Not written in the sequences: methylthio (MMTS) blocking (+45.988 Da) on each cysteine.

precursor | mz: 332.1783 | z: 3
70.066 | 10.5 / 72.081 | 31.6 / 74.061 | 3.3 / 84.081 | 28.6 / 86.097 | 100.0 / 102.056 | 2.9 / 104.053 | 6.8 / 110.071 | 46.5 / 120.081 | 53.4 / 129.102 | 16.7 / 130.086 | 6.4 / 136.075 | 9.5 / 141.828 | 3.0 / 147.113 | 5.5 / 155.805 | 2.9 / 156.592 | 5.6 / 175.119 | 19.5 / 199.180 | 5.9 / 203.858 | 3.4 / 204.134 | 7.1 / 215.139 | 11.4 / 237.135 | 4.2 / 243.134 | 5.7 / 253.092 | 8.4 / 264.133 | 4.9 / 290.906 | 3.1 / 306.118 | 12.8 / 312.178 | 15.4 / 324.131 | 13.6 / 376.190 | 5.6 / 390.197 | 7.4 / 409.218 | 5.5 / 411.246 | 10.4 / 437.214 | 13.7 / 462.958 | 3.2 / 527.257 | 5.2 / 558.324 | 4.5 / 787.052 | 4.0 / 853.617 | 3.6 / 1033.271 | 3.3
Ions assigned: 175.12 y1 +R | 312.18 y2 +H | 156.59 y2^2+ | 411.25 y3 +V | 253.09 b2 +HD | 324.13 b3 +A | 437.21 b4 +L | 306.12 b3-18 | 409.22 a4 | 237.14 int(VH) | 72.08 immonium V | 86.10 immonium L/I | 110.07 immonium H | 120.08 immonium F
Peptide: HDALFVHR
Confidence: 99%
Mass error: -1.4 ppm
Backbone bonds with an ion: 6 of 7
From protein: LOW QUALITY PROTEIN: NADH dehydrogenase [ubiquinone] flavoprotein 2, mitochondrial (LOC103522054, A0A3Q0JN59)
Taxon: Diaphorina citri
Precursor neutral mass: 993.513 Da
Termini: one end was not made by the enzyme

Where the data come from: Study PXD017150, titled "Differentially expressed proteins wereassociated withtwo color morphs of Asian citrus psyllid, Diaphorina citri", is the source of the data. Organism of origin: Diaphorina citri. Digestion: trypsin. Source instrument: Q Exactive.